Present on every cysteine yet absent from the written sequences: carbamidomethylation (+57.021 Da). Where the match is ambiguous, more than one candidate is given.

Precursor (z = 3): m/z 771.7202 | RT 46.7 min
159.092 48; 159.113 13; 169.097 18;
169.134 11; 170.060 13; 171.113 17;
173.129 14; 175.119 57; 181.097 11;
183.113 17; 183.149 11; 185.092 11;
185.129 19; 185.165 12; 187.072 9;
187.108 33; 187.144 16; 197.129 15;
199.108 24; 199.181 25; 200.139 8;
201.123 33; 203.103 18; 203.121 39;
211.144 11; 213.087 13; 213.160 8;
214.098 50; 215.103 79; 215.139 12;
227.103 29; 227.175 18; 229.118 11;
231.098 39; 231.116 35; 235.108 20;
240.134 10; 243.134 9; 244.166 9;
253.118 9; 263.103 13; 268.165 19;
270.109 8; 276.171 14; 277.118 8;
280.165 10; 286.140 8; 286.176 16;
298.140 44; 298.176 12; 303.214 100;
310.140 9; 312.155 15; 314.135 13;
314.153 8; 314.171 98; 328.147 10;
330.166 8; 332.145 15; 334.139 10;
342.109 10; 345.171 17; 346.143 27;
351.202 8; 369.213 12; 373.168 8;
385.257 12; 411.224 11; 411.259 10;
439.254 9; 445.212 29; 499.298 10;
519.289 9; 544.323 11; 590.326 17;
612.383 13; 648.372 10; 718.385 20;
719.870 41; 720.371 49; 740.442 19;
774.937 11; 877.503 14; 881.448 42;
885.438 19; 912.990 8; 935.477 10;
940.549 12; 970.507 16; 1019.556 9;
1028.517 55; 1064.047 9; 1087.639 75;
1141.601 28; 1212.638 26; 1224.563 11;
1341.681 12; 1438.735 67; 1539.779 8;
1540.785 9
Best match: VDVMVTETPEALFYQATDKR
Confidence: firm, 99%
Mods: none
Molecular formula: C102H161N25O34S
Precursor mass error: +1.3 ppm
Backbone bonds with an ion: 16 of 19
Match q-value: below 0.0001
Protein match: Extracellular solute-binding protein (VSAL_I1534, B6ELB6)
Protein positions: 181-200
Precursor neutral mass: 2312.139 Da
Peak annotations: y1 175.119; a2 187.108; b2 215.103; a3 286.176; int(PEA) 298.140; y2 303.214; int(VTE-H2O) 312.155; int(TET-H2O) 314.135; b3 314.171; int(VTE) 330.166; int(TET) 332.145; int(DVM) 346.143; int(PEAL) 411.224; b4 445.212; y4 519.289; y5 590.326; y6 718.385; y12^2 719.870; y12^2 iso1 720.371; y7 881.448; y15^2 885.438; y8 1028.517; y9 1141.601; y10 1212.638; y11 1341.681; y12 1438.735; y13 1539.779; y13 iso1 1540.785

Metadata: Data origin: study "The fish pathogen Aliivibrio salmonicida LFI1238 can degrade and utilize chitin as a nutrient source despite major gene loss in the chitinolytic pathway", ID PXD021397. The analysed material came from Aliivibrio salmonicida LFI1238. The sample: strain: LFI1238; medium: minimal medium with 1% beta-chitin as sole carbon source; time: mid-exponential phase. Proteolysis: trypsin. The instrument was Q Exactive, and the fragmentation method was HCD.